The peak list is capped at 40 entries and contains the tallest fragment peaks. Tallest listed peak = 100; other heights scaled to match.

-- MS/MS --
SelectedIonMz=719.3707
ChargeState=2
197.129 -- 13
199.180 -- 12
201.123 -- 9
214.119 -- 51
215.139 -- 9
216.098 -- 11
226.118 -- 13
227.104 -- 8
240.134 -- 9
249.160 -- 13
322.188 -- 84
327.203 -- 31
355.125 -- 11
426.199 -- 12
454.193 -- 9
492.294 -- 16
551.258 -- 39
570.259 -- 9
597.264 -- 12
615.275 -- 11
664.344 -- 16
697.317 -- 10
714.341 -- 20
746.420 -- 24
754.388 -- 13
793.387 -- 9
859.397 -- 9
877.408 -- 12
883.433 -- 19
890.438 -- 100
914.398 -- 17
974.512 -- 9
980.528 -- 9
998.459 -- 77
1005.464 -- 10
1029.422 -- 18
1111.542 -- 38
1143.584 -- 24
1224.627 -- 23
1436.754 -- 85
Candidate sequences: {"VNLIDEFDGIFR": "firm, 99%"}
Modifications: none; Molecular formula: C66H100N16O20; Intensity explained: 38%; Backbone bonds with an ion: 7 of 11; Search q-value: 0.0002; From protein: Glutamyl-tRNA(Gln) amidotransferase subunit A, mitochondrial (HER2, Q03557); Protein's organism: Saccharomyces cerevisiae; Order not fixed by the main ion series: V1-N2, F7-D8, G9-I10, F11-R12
Assignments: b2 at 214.119; y2 at 322.188; b3 at 327.203; y4 at 492.294; y6 at 754.388; y7 at 883.433; y8 at 998.459; y9 at 1111.542; y10 at 1224.627

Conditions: The sample was prepared from Saccharomyces cerevisiae. Sample details: material: affinity pull-down eluate. Protein cleavage by trypsin. The experiment used Orbitrap Fusion Lumos as its mass spectrometer. Fragments with a clear isotope pattern were recalculated as singly charged ions.